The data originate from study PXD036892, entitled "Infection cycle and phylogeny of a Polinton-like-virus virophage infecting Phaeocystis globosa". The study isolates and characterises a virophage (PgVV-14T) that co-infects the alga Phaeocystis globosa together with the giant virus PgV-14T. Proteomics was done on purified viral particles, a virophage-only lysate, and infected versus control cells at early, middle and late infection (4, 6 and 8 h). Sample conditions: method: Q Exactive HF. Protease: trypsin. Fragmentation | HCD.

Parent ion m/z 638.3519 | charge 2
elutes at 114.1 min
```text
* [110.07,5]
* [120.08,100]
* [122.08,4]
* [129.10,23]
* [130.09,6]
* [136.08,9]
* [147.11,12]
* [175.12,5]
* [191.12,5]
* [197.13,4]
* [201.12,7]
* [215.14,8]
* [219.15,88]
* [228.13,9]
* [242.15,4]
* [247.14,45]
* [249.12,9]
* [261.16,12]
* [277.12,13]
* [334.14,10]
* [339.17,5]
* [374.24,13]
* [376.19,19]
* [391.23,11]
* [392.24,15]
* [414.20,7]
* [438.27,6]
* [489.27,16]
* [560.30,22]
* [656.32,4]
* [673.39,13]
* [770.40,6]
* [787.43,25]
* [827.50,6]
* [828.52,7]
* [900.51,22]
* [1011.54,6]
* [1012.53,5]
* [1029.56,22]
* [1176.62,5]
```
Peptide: VFELNLADLNK
Estimated confidence: firm, 99%
Other candidates: none close
Modifications: none; Protein match: Small ribosomal subunit protein eS1 (PANT1444_LOCUS15629, A0A7S0HQA3); Neutral mass: 1274.689 Da
Matched peaks:
ion	m/z
Imm-F	120.08
y1-H2O	129.10
y1-NH3	130.09
y1	147.11
a2	219.15
int(LN)	228.13
b2	247.14
int(FE-CO)	249.12
y2	261.16
int(FE)	277.12
y3	374.24
b3	376.19
int(NLAD)	414.20
b4	489.27
y5	560.30
y6	673.39
b7-NH3	770.40
b7	787.43
y8	900.51
y9-H2O	1011.54
y9-NH3	1012.53
y9	1029.56
y10	1176.62